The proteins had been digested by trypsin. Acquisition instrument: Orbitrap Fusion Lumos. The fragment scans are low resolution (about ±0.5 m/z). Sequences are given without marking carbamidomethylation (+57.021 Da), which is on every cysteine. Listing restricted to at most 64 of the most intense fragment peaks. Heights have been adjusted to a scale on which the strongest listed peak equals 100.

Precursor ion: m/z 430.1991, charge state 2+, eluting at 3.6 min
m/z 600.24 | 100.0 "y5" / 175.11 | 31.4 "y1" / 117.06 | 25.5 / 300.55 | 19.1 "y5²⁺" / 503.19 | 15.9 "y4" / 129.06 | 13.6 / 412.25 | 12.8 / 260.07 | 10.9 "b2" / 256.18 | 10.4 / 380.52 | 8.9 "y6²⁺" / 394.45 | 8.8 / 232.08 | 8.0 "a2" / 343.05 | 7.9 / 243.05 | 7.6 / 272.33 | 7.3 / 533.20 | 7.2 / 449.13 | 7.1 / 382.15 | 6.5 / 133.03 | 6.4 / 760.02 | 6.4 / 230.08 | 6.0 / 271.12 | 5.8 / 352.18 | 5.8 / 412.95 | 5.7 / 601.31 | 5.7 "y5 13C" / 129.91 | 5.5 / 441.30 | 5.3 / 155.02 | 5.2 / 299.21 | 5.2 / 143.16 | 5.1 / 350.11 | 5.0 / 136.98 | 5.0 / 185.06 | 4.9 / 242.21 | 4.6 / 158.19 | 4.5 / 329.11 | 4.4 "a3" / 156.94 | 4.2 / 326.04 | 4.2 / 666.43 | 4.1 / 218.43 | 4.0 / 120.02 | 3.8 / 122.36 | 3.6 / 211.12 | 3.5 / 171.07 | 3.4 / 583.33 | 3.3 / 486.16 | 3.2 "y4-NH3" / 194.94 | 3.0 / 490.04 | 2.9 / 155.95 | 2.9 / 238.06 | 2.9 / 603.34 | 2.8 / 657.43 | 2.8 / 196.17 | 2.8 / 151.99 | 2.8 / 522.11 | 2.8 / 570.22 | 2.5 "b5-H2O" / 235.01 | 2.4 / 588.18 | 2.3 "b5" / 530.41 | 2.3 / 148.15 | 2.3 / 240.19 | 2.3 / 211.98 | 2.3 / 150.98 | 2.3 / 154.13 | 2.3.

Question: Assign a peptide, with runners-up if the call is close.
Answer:
1) VCPCAPR: 0.99